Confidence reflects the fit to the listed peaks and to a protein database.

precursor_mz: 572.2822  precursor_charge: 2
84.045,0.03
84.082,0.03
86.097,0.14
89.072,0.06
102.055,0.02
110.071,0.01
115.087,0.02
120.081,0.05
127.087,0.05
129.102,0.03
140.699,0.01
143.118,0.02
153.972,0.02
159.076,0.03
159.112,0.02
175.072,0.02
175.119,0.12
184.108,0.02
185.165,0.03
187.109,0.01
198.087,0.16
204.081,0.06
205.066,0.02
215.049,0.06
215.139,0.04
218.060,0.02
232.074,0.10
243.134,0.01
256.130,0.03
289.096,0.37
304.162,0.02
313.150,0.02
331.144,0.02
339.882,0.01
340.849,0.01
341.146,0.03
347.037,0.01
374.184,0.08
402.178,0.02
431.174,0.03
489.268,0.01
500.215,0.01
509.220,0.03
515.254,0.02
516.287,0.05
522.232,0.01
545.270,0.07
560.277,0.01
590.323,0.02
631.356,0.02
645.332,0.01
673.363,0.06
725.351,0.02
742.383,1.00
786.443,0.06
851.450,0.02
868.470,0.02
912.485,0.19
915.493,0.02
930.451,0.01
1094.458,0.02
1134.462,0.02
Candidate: AC[+57.0215]GLPEGQGVR
Confidence: 99%
Could also be: none in contention
Modified residues: carbamidomethylation on C2; Molecular formula: C46H78N16O16S; Error: -0.3 ppm; Matched intensity: 63%; Backbone bonds with an ion: 6 of 10; Observed mass: 1142.550 Da
Labelled peaks: 175.119: y1, 516.287: y5, 645.332: y6, 742.383: y7, 912.485: y9, 232.074: b2, 289.096: b3, 402.178: b4, 725.351: y7-17, 204.081: a2, 374.184: a4, 218.060: int C[+57.0215]G, 331.144: int C[+57.0215]GL, 84.045: Imm-E-18, 86.097: Imm-L/I, 102.055: Imm-E

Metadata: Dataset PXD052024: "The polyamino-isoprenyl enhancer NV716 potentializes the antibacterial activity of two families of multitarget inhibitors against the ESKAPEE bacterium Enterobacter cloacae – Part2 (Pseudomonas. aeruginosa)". The sample was prepared from Pseudomonas aeruginosa BWHPSA046. Sample conditions: strain: PAO1; material: total cell lysate; extract: streptavidin enrichment of desthiobiotin-clicked proteins. The peptides result from digestion with trypsin. The instrument in this experiment was Q Exactive Plus. Peaks come from MaxQuant's processed lists, in which most multiply charged fragments are given as 1+.